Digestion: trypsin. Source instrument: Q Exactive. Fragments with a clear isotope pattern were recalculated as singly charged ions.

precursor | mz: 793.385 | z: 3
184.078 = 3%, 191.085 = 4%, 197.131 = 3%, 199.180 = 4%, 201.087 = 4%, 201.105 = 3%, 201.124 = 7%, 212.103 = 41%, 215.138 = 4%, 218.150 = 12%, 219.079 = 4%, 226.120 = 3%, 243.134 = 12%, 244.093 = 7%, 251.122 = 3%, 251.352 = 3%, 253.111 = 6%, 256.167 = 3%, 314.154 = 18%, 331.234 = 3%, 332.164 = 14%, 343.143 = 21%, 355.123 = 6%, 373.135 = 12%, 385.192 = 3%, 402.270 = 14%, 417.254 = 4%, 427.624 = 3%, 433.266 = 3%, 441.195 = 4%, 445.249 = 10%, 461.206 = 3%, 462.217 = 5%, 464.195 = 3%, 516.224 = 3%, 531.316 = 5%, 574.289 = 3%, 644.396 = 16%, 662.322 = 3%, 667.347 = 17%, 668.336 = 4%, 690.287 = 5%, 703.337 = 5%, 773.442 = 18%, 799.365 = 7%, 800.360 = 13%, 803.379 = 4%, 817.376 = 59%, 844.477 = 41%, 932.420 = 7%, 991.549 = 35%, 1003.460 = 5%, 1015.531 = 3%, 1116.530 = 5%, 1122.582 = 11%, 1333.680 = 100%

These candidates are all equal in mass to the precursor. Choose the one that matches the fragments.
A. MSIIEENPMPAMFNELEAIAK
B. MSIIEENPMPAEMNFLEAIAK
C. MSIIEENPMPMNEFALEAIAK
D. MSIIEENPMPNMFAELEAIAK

D

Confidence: confident, 99%
Ion assignments: 218.150 [y2], 331.234 [y3], 402.270 [y4], 531.316 [y5], 644.396 [y6], 773.442 [y7], 844.477 [y8], 991.549 [y9], 1122.582 [y10], 1333.680 [y12], 667.347 [y12(2+)], 219.079 [b2], 332.164 [b3], 445.249 [b4], 574.289 [b5], 703.337 [b6], 817.376 [b7], 201.124 [y2-NH3], 314.154 [b3-H2O], 799.365 [b7-H2O], 191.085 [a2], 417.254 [a4], 201.087 [internal AE], 212.103 [internal NP], 215.138 [internal IE-CO], 243.134 [internal IE], 244.093 [internal EN], 256.167 [internal AIA], 343.143 [internal NPM], 355.123 [internal EEN-H2O], 373.135 [internal EEN], 464.195 [internal NMFA], 690.287 [internal PNMFAE]